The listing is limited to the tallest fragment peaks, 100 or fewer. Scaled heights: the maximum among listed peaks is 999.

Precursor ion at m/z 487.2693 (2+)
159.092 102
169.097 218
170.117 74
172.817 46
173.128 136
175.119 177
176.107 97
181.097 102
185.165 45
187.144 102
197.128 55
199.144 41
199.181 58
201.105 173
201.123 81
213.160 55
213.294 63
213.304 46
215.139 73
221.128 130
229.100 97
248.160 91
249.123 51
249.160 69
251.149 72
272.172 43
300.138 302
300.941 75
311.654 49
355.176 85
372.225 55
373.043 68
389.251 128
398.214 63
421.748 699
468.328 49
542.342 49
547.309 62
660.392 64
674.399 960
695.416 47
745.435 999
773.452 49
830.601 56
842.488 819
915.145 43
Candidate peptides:
1) MPAWVK[hydroxyisobutyryl]R [90%]
Modifications: hydroxyisobutyrylation on K6
Elemental formula: C45H72N12O10S
Matched intensity: 69%
Precursor neutral mass: 972.524 Da
Stretches of unproven order: W4-V5
Fragment matches: 159.092 W immonium, 169.097 internal PA, 175.119 y1, 201.105 a2, 229.100 b2, 300.138 b3, 355.176 internal PAW, 372.225 y2-NH3, 389.251 y2, 421.748 y6 2+, 674.399 y4, 745.435 y5, 842.488 y6

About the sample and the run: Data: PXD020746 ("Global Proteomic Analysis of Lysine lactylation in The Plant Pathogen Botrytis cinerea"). Proteome-wide survey of lysine lactylation in the necrotrophic plant pathogen Botrytis cinerea. Mycelial proteins from a pooled set of cultures were digested, lactylated peptides were enriched with a pan anti-lactyllysine antibody and identified by LC-MS/MS; there is no comparison between conditions. Experimental condition: organism: Botrytis cinerea; strain: B05.10; material: mycelium; genotype: wild type; medium: YEPD; extract: anti-lactyllysine enriched tryptic peptides. The digesting enzyme was trypsin. Acquisition details: instrument Q Exactive HF, fragmentation HCD.